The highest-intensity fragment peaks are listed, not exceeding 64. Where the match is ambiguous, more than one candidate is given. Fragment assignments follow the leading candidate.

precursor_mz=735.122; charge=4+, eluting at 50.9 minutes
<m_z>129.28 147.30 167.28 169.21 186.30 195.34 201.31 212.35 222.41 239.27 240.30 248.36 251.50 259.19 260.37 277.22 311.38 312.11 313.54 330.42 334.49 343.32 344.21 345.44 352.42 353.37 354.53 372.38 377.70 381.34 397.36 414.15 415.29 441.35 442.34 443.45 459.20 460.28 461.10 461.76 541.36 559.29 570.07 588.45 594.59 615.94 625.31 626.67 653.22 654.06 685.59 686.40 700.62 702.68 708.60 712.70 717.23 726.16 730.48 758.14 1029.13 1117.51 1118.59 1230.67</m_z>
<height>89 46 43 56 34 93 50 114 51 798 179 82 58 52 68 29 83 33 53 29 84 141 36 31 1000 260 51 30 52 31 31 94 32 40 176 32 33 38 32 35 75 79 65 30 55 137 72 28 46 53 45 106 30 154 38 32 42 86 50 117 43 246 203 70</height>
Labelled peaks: 147.30 y1 +K, 248.36 y2 +T, 594.59 y10++, 758.14 y13++ +PTE, 343.32 b3 +MPN, 442.34 b4 +V, 129.28 y1-H2O, 201.31 a2, 443.45 b4 13C
Best hit: MPNVPNTQPAIMKPTEEHPAYTQITK via the M+1 peak [30%]
Observed mass: 2936.459 Da (M+1 peak)

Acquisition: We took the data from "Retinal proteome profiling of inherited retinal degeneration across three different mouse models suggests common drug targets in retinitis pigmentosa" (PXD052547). organism=Mus musculus. The study profiles the retinal proteome of three inherited retinal degeneration mouse models (rd10, RhoP23H/WT and Rpe65 knockout) against age- and sex-matched wild-type mice to find shared disease pathways and drug targets in retinitis pigmentosa. Cohorts were raised at two institutions and measured in three facilities with data-dependent or data-independent acquisition. The runs here are P23H heterozygous retinas from one data-dependent acquisition cohort. The sample: material: retina; genotype: RhoP23H/WT heterozygous; health: retinitis pigmentosa model (autosomal dominant). Proteins were cut into peptides with trypsin. Tandem mass spectra were obtained on Orbitrap Fusion Lumos by means of HCD fragmentation. Low-resolution MS/MS; allow 0.5 m/z on fragment masses.